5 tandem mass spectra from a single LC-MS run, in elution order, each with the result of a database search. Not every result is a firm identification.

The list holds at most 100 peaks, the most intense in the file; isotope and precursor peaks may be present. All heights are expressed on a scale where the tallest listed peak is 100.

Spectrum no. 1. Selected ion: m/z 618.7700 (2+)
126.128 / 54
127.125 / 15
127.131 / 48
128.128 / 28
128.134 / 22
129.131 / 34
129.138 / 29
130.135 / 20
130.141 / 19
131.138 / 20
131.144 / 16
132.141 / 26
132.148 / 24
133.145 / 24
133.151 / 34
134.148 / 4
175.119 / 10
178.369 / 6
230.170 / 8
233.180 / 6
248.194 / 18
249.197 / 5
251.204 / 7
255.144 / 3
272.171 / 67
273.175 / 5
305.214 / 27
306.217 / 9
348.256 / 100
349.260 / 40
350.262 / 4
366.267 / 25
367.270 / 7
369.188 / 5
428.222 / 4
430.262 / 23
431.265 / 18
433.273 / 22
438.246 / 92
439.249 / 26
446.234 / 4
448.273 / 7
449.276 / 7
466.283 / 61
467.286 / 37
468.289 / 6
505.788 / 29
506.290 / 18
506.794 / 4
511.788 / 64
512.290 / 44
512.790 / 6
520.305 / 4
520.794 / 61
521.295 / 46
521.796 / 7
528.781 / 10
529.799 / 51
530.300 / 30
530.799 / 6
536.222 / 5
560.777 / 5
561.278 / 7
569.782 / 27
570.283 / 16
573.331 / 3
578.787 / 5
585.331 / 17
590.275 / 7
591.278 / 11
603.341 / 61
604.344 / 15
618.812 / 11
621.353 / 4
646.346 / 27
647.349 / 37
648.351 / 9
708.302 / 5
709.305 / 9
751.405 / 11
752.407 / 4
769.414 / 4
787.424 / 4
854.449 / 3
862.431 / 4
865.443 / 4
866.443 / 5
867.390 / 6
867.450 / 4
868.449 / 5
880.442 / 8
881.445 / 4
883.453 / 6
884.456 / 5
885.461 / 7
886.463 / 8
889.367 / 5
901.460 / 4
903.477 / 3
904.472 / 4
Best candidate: (+304.21)-QST(+79.97)PS(+79.97)PR
Confidence: near certain
Other candidates: nothing close
Mods: a TMTpro tag on the N-terminus, phosphorylation on T3 and phosphorylation on S5
Calculated monoisotopic mass: 1235.5273 Da
Assigned peaks: 126.128 reporter | 127.125 reporter | 127.131 reporter | 128.128 reporter | 128.134 reporter | 129.131 reporter | 129.138 reporter | 130.135 reporter | 130.141 reporter | 131.138 reporter | 131.144 reporter | 132.141 reporter | 132.148 reporter | 133.145 reporter | 133.151 reporter | 134.148 reporter | 175.119 y1+ | 255.144 y2-NH3+ | 272.171 y2+ | 273.175 y2+ M+1 | 305.214 whole tag | 306.217 whole tag M+1 | 433.273 b1+ | 438.246 y4-H3PO4+ | 439.249 y4-H3PO4+ M+1 | 520.305 b2+ | 536.222 y4+ | 569.782 parent-H3PO4++ | 570.283 parent-H3PO4++ M+1 | 603.341 b3-H3PO4+ | 604.344 b3-H3PO4+ M+1 | 867.390 b5-H3PO4+

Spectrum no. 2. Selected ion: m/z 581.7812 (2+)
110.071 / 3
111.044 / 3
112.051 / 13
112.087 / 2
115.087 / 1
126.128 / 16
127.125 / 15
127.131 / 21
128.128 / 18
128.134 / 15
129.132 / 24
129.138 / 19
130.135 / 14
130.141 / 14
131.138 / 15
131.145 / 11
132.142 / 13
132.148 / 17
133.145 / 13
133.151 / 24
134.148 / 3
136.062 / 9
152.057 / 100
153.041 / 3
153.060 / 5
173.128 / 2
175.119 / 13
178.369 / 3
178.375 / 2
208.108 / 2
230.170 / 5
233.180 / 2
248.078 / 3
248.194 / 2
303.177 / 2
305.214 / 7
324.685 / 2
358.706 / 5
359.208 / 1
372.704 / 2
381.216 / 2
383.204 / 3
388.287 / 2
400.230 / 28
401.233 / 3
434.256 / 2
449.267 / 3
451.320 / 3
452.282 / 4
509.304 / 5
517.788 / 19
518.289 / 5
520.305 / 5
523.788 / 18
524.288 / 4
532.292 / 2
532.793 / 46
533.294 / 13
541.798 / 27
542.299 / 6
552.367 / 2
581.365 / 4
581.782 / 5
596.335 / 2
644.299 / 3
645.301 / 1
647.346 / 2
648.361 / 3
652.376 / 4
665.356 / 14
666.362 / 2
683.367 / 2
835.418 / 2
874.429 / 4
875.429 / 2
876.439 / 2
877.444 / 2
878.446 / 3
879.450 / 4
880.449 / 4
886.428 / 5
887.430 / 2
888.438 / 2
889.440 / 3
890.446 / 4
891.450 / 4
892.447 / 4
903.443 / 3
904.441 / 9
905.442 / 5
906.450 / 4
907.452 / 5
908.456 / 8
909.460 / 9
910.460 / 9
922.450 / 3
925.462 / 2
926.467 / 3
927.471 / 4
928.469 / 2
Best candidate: (+304.21)-FGSS(+79.97)PQR
Confidence: near certain
Other candidates: nothing close
Mods: a TMTpro tag on the N-terminus and phosphorylation on S4
Calculated monoisotopic mass: 1161.5504 Da
Assigned peaks: 112.087 immonium R-NH3 | 126.128 reporter | 127.125 reporter | 127.131 reporter | 128.128 reporter | 128.134 reporter | 129.132 reporter | 129.138 reporter | 130.135 reporter | 130.141 reporter | 131.138 reporter | 131.145 reporter | 132.142 reporter | 132.148 reporter | 133.145 reporter | 133.151 reporter | 134.148 reporter | 175.119 y1+ | 303.177 y2+ | 305.214 whole tag | 383.204 y3-NH3+ | 400.230 y3+ | 401.233 y3+ M+1 | 452.282 b1+ | 509.304 b2+ | 532.793 parent-H3PO4++ | 533.294 parent-H3PO4++ M+1 | 581.782 parent++ | 596.335 b3+ | 665.356 b4-H3PO4+ | 666.362 b4-H3PO4+ M+1

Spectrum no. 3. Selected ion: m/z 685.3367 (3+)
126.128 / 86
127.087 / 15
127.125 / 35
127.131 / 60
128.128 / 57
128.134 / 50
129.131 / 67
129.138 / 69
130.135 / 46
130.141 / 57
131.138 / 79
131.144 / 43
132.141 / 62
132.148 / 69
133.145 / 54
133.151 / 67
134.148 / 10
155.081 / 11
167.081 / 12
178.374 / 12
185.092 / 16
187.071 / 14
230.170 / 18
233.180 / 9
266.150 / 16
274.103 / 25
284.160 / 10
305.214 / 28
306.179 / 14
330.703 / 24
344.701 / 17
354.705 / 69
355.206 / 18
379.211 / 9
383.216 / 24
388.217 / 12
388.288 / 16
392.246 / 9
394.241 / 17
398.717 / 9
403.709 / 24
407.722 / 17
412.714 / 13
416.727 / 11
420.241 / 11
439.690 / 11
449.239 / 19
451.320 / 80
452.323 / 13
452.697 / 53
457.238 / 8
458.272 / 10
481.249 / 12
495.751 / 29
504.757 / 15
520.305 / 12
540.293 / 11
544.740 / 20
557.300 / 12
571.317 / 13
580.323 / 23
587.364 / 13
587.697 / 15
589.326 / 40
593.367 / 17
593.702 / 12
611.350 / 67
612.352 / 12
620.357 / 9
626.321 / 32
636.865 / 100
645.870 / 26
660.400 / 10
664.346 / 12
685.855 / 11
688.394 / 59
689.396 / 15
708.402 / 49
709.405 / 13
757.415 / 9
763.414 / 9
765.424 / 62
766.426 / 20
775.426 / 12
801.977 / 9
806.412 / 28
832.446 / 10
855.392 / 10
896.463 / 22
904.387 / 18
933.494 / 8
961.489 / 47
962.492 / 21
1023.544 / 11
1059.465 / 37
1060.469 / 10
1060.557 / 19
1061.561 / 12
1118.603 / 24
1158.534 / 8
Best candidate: (+304.21)-SQS(+79.97)VSGEVMGPC(+57.02)K(+304.21)
Confidence: near certain
Other candidates: nothing close
Mods: a TMTpro tag on the N-terminus, phosphorylation on S3, carbamidomethylation on C12 and a TMTpro tag on K13
Calculated monoisotopic mass: 2052.9871 Da
Assigned peaks: 126.128 reporter | 127.125 reporter | 127.131 reporter | 128.128 reporter | 128.134 reporter | 129.131 reporter | 129.138 reporter | 130.135 reporter | 130.141 reporter | 131.138 reporter | 131.144 reporter | 132.141 reporter | 132.148 reporter | 133.145 reporter | 133.151 reporter | 134.148 reporter | 274.103 SGE internal | 305.214 whole tag | 306.179 y2++ | 354.705 y3++ | 355.206 y3++ M+1 | 383.216 y4++ | 392.246 b1+ | 451.320 y1+ | 452.323 y1+ M+1 | 520.305 b2+ | 589.326 b3-H3PO4+ | 611.350 y2+ | 612.352 y2+ M+1 | 688.394 b4-H3PO4+ | 689.396 b4-H3PO4+ M+1 | 708.402 y3+ | 709.405 y3+ M+1 | 765.424 y4+ | 766.426 y4+ M+1 | 775.426 b5-H3PO4+ | 832.446 b6-H3PO4+ | 855.392 b5-H2O+ | 896.463 y5+ | 961.489 b7-H3PO4+ | 962.492 b7-H3PO4+ M+1 | 1059.465 b7+ | 1060.469 b7+ M+1 | 1060.557 b8-H3PO4+ | 1061.561 b8-H3PO4+ M+1 | 1158.534 b8+

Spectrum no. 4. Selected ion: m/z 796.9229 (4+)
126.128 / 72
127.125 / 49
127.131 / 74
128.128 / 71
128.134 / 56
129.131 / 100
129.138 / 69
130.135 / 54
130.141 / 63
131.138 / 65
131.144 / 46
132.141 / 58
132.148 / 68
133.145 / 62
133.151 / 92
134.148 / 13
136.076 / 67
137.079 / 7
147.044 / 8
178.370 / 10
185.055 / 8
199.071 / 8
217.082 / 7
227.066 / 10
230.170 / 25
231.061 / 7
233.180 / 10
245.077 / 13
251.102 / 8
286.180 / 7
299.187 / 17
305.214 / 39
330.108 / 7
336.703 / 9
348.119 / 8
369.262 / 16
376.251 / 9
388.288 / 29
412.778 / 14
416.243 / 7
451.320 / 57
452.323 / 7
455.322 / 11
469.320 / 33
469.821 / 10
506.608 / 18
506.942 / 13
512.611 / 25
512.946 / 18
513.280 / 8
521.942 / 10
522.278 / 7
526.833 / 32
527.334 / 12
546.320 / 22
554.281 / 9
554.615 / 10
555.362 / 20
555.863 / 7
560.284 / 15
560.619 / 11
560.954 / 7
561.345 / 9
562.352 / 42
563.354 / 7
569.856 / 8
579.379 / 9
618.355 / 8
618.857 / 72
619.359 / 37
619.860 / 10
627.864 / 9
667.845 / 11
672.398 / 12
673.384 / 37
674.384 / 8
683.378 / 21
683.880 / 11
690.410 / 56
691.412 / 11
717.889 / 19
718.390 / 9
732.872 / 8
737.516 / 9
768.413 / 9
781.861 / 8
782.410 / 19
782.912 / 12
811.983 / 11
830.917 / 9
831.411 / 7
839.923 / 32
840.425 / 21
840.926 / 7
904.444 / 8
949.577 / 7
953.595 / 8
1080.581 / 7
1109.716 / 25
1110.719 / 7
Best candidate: (+304.21)-ATS(+79.97)PPHLDGTSNPESTVPEK(+304.21)K(+304.21)
Confidence: very likely
Other candidates: (+304.21)-AT(+79.97)SPPHLDGTSNPESTVPEK(+304.21)K(+304.21) [long shot]
Mods: a TMTpro tag on the N-terminus, phosphorylation on S3, a TMTpro tag on K20 and a TMTpro tag on K21
Calculated monoisotopic mass: 3183.6635 Da
Assigned peaks under the best match: 126.128 reporter | 127.125 reporter | 127.131 reporter | 128.128 reporter | 128.134 reporter | 129.131 reporter | 129.138 reporter | 130.135 reporter | 130.141 reporter | 131.138 reporter | 131.144 reporter | 132.141 reporter | 132.148 reporter | 133.145 reporter | 133.151 reporter | 134.148 reporter | 305.214 whole tag | 376.251 b1+ | 451.320 y1+ | 452.323 y1+ M+1 | 546.320 b3-H3PO4+ | 555.362 y4++ | 555.863 y4++ M+1 | 732.872 b12-H3PO4++ | 781.861 b12++ | 811.983 y9++ | 1109.716 y4+ | 1110.719 y4+ M+1

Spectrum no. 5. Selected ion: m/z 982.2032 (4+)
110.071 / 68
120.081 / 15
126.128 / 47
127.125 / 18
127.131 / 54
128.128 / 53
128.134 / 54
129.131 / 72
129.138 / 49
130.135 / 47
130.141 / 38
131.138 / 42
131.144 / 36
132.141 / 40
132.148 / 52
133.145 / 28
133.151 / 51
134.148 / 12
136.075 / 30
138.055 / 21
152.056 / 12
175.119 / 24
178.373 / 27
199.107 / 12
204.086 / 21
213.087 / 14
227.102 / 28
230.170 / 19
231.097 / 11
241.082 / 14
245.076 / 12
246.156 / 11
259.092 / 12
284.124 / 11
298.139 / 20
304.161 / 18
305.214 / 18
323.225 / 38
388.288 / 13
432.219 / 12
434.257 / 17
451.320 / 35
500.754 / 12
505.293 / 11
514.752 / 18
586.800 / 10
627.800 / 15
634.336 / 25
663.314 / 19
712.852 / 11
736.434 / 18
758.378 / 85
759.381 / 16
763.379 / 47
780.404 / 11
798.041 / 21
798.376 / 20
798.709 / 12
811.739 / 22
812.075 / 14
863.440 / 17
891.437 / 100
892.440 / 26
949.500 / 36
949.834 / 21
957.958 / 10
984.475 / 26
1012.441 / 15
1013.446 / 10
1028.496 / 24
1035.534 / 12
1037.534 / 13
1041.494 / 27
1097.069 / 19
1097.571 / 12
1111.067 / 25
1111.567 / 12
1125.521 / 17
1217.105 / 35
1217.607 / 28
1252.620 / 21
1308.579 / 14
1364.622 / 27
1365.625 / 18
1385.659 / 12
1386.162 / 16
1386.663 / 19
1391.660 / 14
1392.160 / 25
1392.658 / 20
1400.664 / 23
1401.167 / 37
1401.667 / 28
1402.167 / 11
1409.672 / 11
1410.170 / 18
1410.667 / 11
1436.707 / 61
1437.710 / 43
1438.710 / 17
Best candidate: (+304.21)-EAEEQHPEAVNWEDRPST(+79.97)PTILGYEVMEER
Confidence: likely
Other candidates: (+304.21)-EAEEQHPEAVNWEDRPS(+79.97)TPTILGYEVMEER [long shot]
Assigned peaks under the best match: 110.071 immonium H | 126.128 reporter | 127.125 reporter | 127.131 reporter | 128.128 reporter | 128.134 reporter | 129.131 reporter | 129.138 reporter | 130.135 reporter | 130.141 reporter | 131.138 reporter | 131.144 reporter | 132.141 reporter | 132.148 reporter | 133.145 reporter | 133.151 reporter | 134.148 reporter | 136.075 immonium Y | 175.119 y1+ | 298.139 PEA internal | 304.161 y2+ | 305.214 whole tag | 434.257 b1+ | 505.293 b2+ | 514.752 b6++ | 627.800 b8++ | 634.336 b3+ | 663.314 y5+ | 712.852 b10++ | 763.379 b4+ | 863.440 a5+ | 891.437 b5+ | 892.440 b5+ M+1 | 1012.441 y8+ | 1013.446 y8+ M+1 | 1028.496 b6+ | 1125.521 y9+ | 1400.664 y24-H3PO4++ | 1401.167 y24-H3PO4++ M+1 | 1401.667 y24-H3PO4++ M+2 | 1402.167 y24-H3PO4++ M+3 | 1436.707 y12+ | 1437.710 y12+ M+1 | 1438.710 y12+ M+2

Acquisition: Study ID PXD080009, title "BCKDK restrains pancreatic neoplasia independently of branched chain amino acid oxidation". The biological source of the sample is Mus musculus. Mouse pancreas tissue from a KRAS G12D PanIN model was analysed to study the role of BCKDK and BCKDH complex loss in pancreatic neoplasia. Phosphopeptides were enriched and quantified with TMT 16-plex labelling. The sample: material: pancreas tissue; extract: phosphopeptide enrichment (Fe-NTA). Peptides were produced with trypsin as the protease. Acquisition details: instrument Orbitrap Fusion Lumos, fragmentation HCD.